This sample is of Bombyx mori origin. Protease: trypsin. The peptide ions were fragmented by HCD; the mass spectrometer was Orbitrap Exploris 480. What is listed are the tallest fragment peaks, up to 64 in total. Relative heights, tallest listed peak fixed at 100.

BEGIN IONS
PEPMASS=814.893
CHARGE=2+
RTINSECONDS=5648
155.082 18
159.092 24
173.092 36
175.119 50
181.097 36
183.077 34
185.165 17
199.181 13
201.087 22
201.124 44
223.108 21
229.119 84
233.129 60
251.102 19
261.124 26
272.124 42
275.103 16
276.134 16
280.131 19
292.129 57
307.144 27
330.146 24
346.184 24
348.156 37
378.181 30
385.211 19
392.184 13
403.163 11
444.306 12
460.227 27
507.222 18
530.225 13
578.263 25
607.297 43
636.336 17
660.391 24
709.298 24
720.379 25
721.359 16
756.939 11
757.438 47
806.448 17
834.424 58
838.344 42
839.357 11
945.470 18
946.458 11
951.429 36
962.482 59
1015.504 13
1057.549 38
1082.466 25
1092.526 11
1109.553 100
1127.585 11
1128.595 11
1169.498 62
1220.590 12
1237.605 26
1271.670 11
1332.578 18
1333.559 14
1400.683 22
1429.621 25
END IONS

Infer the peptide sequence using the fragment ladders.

Since the precursor at m/z 814.893 has charge 2+, its neutral mass is 1627.771 Da.

From the C-terminus, the y series, with water plus one proton (19.018) as its origin:
y1 175.119: +156.101 = R
y3 346.184: +171.065 = a gap that fits G + N (order open)
y4 460.227: +114.043 = N
y5 607.297: +147.070 = F
y6 720.379: +113.082 = L/I
y7 834.424: +114.045 = N
y8 962.482: +128.058 = Q
y9 1109.553: +147.071 = F
y10 1237.605: +128.052 = Q
y11 1400.683: +163.078 = Y
Intact peptide (MH+) less the final y ion: 228.10 = a gap that fits D + L/I, or E + V, or M + P, or N + N (order open)

b series, read from the N-terminus, starting from a proton (1.007):
b2 229.119: +228.112 = a gap that fits D + L/I, or E + V, or M + P (order open)
b3 392.184: +163.065 = Y

What the steps support is [228.112]YQFQNLFN[171.065]R; they leave the rest open. Read L as L or I.

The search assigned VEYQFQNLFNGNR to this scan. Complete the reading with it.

- VE: calculated 228.111, observed 228.112
- GN: calculated 171.064, observed 171.065
Its calculated mass is 1627.774 Da, and the precursor gives 1627.771.

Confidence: high
Peaks accounted for: 175.12 y1; 201.12 a2; 229.12 b2; 346.18 y3; 392.18 b3; 460.23 y4; 607.30 y5; 720.38 y6; 834.42 y7; 962.48 y8; 1092.53 y9-17; 1109.55 y9; 1220.59 y10-17; 1237.61 y10; 1400.68 y11